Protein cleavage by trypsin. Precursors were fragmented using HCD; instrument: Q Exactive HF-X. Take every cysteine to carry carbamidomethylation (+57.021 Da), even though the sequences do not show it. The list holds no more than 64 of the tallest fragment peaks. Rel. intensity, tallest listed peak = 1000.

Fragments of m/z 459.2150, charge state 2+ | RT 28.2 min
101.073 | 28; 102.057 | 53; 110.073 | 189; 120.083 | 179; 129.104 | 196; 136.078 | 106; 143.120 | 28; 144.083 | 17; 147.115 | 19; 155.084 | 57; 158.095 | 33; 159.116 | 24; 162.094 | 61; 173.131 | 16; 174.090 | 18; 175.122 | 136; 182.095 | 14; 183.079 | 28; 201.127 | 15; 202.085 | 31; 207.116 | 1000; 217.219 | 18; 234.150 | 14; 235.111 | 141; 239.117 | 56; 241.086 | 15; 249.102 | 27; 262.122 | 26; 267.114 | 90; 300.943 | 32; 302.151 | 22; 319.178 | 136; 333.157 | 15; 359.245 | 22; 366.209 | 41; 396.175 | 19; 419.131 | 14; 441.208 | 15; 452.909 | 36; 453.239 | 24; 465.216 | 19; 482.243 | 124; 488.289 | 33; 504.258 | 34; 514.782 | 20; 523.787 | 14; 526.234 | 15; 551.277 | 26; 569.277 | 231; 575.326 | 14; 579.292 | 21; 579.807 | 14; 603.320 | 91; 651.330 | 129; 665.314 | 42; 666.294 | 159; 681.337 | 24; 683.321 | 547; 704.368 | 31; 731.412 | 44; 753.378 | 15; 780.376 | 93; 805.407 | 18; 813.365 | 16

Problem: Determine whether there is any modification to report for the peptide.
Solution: None to report.

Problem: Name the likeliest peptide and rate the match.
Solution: SFNSYGSR - 99%

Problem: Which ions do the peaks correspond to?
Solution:
120.08 → immonium F
136.08 → immonium Y
158.10 → y1-NH3
174.09 → int. NS-CO
175.12 → y1
202.09 → int. NS
207.12 → a2
235.11 → b2
262.12 → int. FN
302.15 → y3-NH3
319.18 → y3
333.16 → y6-H2O++
465.22 → y4-NH3
482.24 → y4
569.28 → y5
665.31 → y6-H2O
666.29 → y6-NH3
683.32 → y6
813.37 → y7-NH3

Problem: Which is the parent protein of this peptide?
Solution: Aconitate hydratase (acnA, A0A1D2K4S7, Brochothrix thermosphacta), residues 708 to 715; number of other genes with the same peptide: 1.